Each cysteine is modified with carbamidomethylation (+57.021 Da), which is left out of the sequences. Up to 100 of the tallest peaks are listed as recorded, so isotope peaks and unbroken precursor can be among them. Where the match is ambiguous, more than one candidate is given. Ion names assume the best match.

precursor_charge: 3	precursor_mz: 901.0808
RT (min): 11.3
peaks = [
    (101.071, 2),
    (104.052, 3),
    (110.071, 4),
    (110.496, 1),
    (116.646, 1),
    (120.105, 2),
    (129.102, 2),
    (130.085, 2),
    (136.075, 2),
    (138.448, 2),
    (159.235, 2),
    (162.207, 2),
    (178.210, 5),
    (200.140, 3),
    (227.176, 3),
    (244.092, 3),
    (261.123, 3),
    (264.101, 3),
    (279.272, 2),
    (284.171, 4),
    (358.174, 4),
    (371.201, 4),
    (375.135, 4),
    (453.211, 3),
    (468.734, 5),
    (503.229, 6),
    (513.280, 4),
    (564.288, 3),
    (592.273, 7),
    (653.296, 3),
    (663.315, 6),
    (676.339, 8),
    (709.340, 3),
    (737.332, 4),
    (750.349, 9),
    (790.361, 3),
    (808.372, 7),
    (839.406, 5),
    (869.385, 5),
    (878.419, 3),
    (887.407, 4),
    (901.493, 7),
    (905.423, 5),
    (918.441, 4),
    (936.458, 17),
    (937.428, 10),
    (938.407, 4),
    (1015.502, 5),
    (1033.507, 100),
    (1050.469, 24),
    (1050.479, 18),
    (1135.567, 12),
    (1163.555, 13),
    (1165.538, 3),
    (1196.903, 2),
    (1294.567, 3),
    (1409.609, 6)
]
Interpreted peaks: 284.171 [y2]; 371.201 [y3]; 513.280 [y5]; 676.339 [y6]; 839.406 [y7]; 936.458 [y8]; 468.734 [y8^2]; 1033.507 [y9]; 1294.567 [y22^2]; 737.332 [b6]; 808.372 [b7]; 1050.479 [b9]; 1163.555 [b10]; 1409.609 [b12]; 129.102 [y1-H2O]; 130.085 [y1-NH3]; 918.441 [y8-H2O]; 1015.502 [y9-H2O]; 790.361 [b7-H2O]; 709.340 [a6]; 1135.567 [a10]; 244.092 [internal DQ]; 261.123 [internal PY]; 358.174 [internal PPY]; 375.135 [internal MDQ]; 592.273 [internal PPYYA]; 653.296 [internal PYYAAS]; 663.315 [internal PPYYAA]; 101.071 [immonium Q]; 104.052 [immonium M]; 110.071 [immonium H]; 136.075 [immonium Y]
Putative peptide: IGDWQHAQNIMDQMPPYYAASHK [99%]
Formula: C120H173N33O35S2 | Calculated mass: 2700.2213 Da | Precursor mass error: -0.3 ppm | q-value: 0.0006 | Stretches of unproven order: G2-H6, Q8-N9, M11-D12, Q13-M14, H22-K23

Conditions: Protease: trypsin. What were the spectra measured on? Orbitrap Fusion Lumos.